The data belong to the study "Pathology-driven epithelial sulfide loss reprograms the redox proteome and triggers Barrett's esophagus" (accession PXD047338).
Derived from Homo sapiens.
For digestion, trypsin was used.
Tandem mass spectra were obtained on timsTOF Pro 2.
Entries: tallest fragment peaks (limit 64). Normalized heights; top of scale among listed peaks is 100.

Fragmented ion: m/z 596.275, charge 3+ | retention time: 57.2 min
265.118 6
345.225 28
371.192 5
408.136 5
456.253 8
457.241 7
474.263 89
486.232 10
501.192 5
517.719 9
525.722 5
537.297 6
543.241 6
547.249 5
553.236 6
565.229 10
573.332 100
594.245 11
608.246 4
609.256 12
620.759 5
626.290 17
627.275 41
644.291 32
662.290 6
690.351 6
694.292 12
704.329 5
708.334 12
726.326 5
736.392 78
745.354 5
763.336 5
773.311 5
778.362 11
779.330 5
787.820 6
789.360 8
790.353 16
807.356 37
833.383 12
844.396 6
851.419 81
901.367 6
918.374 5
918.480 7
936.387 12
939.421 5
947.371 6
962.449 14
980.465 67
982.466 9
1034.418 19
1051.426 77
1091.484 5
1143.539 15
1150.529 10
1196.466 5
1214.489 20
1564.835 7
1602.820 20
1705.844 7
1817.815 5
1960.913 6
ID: NKDQGTYEDYVEGLR (0.99)
Formula: C76H115N21O29
Bonds covered: 9 of 14
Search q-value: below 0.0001
Order taken from the database: N1-Q4, G13-R15
Fragment matches:
y5: 573.332
y4: 474.263
y7: 851.419
y6: 736.392
b9: 1051.426
y8: 980.465
b6-NH3: 627.275
b7: 807.356
b6: 644.291
y3: 345.225
b10: 1214.489
b9-NH3: 1034.418
b6-H2O: 626.290
y9: 1143.539
y8-H2O: 962.449
b8: 936.387
b4: 486.232
y4-H2O: 456.253
b7-H2O: 789.360
y4-NH3: 457.241
int(TY): 265.118
b5: 543.241
b8-H2O: 918.374
int(YED): 408.136
b10-H2O: 1196.466